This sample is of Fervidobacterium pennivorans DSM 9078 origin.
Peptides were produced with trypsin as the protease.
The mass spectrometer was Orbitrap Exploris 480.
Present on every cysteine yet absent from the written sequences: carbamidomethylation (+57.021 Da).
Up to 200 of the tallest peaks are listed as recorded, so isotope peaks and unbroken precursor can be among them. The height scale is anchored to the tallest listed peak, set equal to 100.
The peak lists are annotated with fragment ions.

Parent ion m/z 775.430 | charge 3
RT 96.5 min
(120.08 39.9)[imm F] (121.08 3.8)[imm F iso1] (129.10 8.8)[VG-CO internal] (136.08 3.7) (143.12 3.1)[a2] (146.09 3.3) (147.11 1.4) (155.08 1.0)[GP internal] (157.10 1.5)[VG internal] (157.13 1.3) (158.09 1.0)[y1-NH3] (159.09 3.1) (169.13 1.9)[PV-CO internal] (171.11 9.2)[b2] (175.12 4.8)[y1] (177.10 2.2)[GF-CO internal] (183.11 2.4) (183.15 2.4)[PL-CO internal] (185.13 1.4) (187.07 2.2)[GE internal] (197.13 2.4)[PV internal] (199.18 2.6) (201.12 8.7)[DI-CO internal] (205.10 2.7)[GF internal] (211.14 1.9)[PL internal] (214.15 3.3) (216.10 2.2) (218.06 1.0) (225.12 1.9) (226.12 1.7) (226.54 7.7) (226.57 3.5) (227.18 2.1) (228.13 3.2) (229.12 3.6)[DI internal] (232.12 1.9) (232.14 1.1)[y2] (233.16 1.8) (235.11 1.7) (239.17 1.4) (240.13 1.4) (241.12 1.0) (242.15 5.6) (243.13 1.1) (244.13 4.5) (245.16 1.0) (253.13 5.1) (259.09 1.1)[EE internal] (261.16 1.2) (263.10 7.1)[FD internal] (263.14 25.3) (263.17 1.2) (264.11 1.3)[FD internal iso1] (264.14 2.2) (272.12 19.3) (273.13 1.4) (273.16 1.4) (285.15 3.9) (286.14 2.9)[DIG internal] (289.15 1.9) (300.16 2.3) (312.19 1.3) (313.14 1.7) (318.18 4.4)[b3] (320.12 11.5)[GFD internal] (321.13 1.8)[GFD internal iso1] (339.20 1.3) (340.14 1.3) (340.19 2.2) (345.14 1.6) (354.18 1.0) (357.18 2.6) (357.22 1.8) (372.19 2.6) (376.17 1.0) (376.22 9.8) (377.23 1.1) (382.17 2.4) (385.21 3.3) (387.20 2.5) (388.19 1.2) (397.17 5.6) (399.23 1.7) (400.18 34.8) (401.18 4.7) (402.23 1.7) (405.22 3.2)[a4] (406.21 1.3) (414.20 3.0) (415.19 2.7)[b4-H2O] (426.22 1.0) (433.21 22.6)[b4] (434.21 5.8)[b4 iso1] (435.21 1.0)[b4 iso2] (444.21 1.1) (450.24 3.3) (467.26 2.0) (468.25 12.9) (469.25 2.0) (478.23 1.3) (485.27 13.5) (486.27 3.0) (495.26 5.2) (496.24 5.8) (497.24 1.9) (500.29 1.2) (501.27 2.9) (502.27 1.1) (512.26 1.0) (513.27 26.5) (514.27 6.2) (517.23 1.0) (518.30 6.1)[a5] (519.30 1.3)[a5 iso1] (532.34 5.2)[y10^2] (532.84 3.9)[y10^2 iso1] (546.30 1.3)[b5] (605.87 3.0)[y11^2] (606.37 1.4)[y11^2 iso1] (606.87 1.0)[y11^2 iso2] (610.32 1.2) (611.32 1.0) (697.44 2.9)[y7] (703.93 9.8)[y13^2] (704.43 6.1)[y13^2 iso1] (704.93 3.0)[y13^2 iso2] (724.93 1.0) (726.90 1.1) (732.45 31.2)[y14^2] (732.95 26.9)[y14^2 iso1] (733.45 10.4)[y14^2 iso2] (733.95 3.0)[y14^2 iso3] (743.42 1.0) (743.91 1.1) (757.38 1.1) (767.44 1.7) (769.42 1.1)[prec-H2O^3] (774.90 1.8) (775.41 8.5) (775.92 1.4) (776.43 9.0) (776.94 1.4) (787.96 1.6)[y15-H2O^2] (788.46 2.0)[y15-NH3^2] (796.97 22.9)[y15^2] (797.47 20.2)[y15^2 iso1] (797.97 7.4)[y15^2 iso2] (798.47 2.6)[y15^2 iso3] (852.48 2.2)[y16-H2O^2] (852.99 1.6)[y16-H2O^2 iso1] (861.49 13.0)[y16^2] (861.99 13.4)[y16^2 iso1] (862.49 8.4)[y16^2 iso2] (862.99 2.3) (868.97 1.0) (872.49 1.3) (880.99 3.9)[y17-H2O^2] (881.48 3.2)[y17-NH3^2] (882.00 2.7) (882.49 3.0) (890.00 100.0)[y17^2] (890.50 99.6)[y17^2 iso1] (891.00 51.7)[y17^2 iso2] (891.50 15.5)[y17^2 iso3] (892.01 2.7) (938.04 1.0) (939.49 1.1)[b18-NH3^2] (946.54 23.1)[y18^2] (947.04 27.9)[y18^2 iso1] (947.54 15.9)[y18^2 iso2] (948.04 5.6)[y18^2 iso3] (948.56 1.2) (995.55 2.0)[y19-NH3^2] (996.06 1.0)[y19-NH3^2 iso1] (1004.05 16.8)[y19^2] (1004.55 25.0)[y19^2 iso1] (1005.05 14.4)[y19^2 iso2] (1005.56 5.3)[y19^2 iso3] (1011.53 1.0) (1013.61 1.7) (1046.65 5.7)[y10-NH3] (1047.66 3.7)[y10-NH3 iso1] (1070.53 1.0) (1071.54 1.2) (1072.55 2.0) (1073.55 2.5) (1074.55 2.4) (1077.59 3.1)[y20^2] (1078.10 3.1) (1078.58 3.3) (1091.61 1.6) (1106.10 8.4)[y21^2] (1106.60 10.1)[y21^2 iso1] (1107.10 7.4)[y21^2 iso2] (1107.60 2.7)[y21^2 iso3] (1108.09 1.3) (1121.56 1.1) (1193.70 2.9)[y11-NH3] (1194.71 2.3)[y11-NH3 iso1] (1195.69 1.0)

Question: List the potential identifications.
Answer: {"LGFDIGEEGPVFPLRGPIVVGR": 0.99}

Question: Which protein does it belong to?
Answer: Phenylalanine--tRNA ligase beta subunit (pheT, H9UCZ5), residues 26 to 47.

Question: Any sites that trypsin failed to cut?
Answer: missed=1; after R15.

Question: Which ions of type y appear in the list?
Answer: y1, y2, y7, y10, y11, y13, y14, y15, y16, y17, y18, y19, y20 and y21.